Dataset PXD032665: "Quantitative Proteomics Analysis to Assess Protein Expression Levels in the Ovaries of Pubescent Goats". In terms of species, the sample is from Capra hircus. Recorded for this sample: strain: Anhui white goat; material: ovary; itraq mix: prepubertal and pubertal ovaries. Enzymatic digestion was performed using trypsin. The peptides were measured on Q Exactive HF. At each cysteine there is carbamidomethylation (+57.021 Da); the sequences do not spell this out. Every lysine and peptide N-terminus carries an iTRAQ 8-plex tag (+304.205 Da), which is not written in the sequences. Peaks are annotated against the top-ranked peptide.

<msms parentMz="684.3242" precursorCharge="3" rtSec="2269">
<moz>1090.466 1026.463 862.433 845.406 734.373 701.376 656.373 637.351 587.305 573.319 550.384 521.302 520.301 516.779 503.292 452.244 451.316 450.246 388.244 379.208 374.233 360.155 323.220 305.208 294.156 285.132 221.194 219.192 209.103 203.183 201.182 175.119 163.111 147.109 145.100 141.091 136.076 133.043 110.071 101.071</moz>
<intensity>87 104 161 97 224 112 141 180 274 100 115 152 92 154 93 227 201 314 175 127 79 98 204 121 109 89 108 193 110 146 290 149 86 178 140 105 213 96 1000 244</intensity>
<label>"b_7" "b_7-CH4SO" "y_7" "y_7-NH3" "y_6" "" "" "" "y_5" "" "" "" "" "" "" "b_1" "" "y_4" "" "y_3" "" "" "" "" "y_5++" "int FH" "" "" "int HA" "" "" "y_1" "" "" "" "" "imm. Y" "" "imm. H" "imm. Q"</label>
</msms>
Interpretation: M(ox)YSTDDGVQFHAFGR, confident, 99%
Elemental formula: C83[13C]7H131N24[15N]O28S
Theoretical neutral mass: 2049.9521 Da
Bonds covered: 8 of 14
Neutral mass: 2049.951 Da
Residues whose order the peaks leave open: Y2-G7, F13-G14